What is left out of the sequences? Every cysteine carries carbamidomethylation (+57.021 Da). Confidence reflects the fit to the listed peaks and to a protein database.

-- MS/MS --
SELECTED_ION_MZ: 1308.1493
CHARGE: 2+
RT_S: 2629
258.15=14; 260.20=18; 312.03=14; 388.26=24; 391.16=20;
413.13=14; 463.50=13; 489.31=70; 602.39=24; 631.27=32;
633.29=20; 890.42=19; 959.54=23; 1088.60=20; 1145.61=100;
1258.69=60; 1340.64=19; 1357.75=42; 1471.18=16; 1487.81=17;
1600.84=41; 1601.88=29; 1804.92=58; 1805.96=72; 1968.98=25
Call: SGIFENYGFNEVIGEDELITQLK
Certainty: 0.99
Modified residues: none | Chemical formula: C118H179N27O40 | Matched intensity: 68% | Bond coverage: 12 of 22 | Order taken from the database: S1-I3, F4-Y7, G8-F9, N10-E11, D16-L18, L22-K23
Annotated peaks: y10 = 1145.61, y4 = 489.31, y11 = 1258.69, y16 = 1804.92, y12 = 1357.75, y14 = 1600.84, b6-NH3 = 631.27, y5 = 602.39, y3 = 388.26, y8 = 959.54, int FEN = 391.16, y9 = 1088.60, y2 = 260.20, b3 = 258.15

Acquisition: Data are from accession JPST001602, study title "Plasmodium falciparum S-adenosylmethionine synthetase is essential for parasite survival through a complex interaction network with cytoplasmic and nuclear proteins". The study characterises S-adenosylmethionine synthetase (PfSAMS) of Plasmodium falciparum with a conditional knockdown and proximity-dependent biotin identification (BioID). Parasite lines expressing PfSAMS fused to GFP-BirA were biotin-labelled, and biotinylated proteins from schizonts or gametocytes were enriched on streptavidin and compared with controls to define the PfSAMS interaction network. Conditions of this sample: organism: Plasmodium falciparum; strain: NF54; extract: streptavidin pull-down of biotinylated proteins; method: nanoLC-MS/MS Orbitrap Exploris 480 DDA positive mode. The proteins were cleaved with trypsin. Spectra were acquired by HCD fragmentation.